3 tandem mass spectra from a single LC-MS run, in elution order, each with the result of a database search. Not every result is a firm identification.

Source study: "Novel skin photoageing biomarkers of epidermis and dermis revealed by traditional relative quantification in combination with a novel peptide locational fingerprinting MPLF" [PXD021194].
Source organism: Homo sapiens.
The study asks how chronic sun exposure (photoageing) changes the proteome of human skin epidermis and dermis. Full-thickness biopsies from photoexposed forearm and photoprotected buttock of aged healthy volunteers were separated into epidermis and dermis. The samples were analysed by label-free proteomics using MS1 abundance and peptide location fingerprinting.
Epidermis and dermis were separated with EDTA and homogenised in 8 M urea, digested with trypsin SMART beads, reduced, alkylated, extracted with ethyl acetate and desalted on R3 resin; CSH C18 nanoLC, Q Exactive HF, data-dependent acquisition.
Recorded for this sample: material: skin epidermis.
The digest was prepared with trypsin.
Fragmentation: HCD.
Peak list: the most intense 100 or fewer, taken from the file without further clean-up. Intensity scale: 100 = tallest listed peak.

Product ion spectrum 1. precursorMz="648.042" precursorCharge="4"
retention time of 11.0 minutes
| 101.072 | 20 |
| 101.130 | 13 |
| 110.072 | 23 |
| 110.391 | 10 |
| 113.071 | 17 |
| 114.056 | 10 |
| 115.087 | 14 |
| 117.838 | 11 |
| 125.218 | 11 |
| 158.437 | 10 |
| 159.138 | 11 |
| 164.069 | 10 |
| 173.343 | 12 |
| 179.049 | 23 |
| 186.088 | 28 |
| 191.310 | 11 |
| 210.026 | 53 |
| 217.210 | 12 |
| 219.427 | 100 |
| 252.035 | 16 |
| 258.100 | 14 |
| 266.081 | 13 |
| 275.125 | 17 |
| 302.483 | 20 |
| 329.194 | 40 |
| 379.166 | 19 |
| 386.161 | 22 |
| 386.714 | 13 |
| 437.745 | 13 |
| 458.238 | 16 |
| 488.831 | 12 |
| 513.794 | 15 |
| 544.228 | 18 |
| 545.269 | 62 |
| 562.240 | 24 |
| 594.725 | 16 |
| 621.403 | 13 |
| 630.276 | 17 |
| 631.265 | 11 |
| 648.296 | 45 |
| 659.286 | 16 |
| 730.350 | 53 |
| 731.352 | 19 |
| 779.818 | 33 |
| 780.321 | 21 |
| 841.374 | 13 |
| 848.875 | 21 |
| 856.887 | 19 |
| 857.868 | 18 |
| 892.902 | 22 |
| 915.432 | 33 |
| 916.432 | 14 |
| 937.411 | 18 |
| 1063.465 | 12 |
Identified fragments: 329.194 = y3 | 458.238 = y4 | 545.269 = y5 | 730.350 = y7 | 915.432 = y9 | 892.902 = y18^2 | 275.125 = b2 | 562.240 = b5 | 841.374 = y8-17 | 848.875 = y17-17^2 | 386.161 = b3-18 | 544.228 = b5-18 | 631.265 = b6-18 | 779.818 = b15-17^2 | 857.868 = b17-17^2 | 186.088 = GQ internal | 101.072 = imm(Q) | 110.072 = imm(H) | 731.352 = y7 iso1 | 780.321 = b15-17^2 iso1 | 916.432 = y9 iso1
Interpretation: HHEASSRADSSGHSQ(deam)VGQGQSEGPR
Probability: 0.85
Mods: deamidation on Q15
Observed mass: 2588.139 Da

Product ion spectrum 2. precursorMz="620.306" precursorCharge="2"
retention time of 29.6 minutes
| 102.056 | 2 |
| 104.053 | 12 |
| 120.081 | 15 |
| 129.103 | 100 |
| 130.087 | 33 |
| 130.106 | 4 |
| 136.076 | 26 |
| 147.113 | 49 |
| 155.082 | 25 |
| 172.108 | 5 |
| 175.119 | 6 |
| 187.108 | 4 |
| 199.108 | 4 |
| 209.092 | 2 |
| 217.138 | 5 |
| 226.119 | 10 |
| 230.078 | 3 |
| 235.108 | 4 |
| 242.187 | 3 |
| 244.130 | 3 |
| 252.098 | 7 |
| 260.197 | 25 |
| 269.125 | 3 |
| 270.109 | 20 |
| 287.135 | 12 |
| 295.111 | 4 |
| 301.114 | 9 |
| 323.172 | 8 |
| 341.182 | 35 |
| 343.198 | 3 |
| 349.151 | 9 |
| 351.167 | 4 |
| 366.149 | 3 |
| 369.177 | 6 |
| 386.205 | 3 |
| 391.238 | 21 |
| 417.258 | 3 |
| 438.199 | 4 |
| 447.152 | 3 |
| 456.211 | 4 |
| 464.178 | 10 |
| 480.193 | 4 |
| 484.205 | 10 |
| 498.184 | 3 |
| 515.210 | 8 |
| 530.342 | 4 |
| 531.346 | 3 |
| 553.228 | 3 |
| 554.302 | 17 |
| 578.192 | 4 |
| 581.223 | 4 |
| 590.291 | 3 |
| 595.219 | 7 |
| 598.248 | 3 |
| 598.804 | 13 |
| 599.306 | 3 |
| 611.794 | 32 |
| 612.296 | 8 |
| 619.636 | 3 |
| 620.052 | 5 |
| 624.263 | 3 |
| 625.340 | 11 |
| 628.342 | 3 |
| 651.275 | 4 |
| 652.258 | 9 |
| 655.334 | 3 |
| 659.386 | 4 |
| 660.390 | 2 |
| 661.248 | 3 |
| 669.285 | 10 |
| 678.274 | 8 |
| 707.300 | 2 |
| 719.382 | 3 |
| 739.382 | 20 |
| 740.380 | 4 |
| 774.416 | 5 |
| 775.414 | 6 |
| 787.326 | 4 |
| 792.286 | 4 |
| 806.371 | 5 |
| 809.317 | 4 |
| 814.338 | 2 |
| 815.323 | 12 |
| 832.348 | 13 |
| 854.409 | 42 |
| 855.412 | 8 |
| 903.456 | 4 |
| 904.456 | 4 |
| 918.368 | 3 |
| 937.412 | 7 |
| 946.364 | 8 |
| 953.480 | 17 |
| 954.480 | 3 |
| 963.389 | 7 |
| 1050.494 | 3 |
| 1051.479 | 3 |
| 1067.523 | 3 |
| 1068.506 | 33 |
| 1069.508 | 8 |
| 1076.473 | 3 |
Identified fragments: 147.113 = y1 | 260.197 = y2 | 391.238 = y3 | 554.302 = y4 | 625.340 = y5 | 739.382 = y6 | 854.409 = y7 | 953.480 = y8 | 1068.506 = y9 | 172.108 = b1 | 287.135 = b2 | 386.205 = b3 | 129.103 = y1-18 | 130.087 = y1-17 | 242.187 = y2-18 | 1050.494 = y9-18 | 1051.479 = y9-17 | 269.125 = b2-18 | 270.109 = b2-17 | 369.177 = b3-17 | 484.205 = b4-17 | 598.248 = b5-17 | 669.285 = b6-17 | 832.348 = b7-17 | 963.389 = b8-17 | 1076.473 = b9-17 | 611.794 = precursor-17^2 | 230.078 = DN internal | 235.108 = AY internal | 295.111 = YM internal | 301.114 = DNA internal | 349.151 = NAY internal | 366.149 = AYM internal | 464.178 = DNAY internal | 480.193 = NAYM internal | 104.053 = imm(M) | 136.076 = imm(Y) | 130.106 = y1-18 iso1 | 612.296 = precursor-17^2 iso1 | 740.380 = y6 iso1 | 855.412 = y7 iso1 | 954.480 = y8 iso1 | 1069.508 = y9 iso1
Interpretation: (carb)-KDVDNAYMIK
Probability: 0.90
Mods: carbamylation on the N-terminus
Observed mass: 1238.597 Da

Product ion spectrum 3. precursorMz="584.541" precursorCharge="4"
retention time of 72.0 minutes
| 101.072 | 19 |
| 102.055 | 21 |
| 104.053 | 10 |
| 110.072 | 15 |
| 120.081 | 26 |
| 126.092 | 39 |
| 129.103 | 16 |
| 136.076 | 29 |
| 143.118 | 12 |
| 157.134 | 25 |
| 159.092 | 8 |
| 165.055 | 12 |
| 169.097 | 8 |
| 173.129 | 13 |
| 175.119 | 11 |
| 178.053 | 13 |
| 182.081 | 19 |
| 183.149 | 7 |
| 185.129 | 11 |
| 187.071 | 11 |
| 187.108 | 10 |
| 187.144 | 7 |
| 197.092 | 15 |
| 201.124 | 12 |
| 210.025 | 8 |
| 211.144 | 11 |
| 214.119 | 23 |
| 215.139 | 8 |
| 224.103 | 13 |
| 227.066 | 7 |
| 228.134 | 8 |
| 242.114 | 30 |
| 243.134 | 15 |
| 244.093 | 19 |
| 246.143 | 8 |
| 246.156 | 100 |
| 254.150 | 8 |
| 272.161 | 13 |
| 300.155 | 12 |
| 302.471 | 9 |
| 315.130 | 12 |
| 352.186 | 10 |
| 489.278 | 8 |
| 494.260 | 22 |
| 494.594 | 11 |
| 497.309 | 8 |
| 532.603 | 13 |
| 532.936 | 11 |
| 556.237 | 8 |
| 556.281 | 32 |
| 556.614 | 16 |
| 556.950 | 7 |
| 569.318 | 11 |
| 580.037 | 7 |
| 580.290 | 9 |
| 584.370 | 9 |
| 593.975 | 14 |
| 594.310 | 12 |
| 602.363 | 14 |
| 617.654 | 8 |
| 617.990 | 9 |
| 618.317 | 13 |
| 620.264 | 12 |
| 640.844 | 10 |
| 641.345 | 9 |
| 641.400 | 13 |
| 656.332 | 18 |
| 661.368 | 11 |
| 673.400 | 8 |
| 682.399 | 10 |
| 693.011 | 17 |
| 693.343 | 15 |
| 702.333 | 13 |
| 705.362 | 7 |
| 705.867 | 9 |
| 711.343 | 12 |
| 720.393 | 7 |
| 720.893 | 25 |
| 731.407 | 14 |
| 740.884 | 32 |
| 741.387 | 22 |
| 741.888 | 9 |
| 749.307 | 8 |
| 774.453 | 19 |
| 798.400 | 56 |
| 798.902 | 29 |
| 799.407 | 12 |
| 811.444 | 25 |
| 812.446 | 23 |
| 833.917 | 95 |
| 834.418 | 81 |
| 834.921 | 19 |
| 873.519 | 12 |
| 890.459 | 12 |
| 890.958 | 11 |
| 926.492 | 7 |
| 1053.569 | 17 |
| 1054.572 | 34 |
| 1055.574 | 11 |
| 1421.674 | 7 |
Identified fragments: 175.119 = y1 | 246.156 = y2 | 489.278 = y4 | 602.363 = y5 | 673.400 = y6 | 640.844 = y11^2 | 705.362 = y12^2 | 740.884 = y13^2 | 494.260 = y13^3 | 798.400 = y14^2 | 532.603 = y14^3 | 833.917 = y15^2 | 556.281 = y15^3 | 890.459 = y16^2 | 593.975 = y16^3 | 617.654 = y17^3 | 242.114 = b2 | 556.237 = b5 | 224.103 = b2-18 | 214.119 = a2 | 580.037 = precursor-18^4 | 580.290 = precursor-17^4 | 300.155 = DAI internal | 315.130 = QDA internal | 101.072 = imm(Q) | 102.055 = imm(E) | 110.072 = imm(H) | 494.594 = y13^3 iso1 | 532.936 = y14^3 iso1 | 556.614 = y15^3 iso1 | 556.950 = y15^3 iso2 | 594.310 = y16^3 iso1 | 617.990 = y17^3 iso1 | 641.345 = y11^2 iso1 | 705.867 = y12^2 iso1 | 741.387 = y13^2 iso1 | 741.888 = y13^2 iso2 | 798.902 = y14^2 iso1 | 799.407 = y14^2 iso2 | 834.418 = y15^2 iso1 | 834.921 = y15^2 iso2 | 890.958 = y16^2 iso1
Interpretation: (fo)-NVQDAIADAEQRGEHALKDAR
Probability: 0.55
Observed mass: 2334.135 Da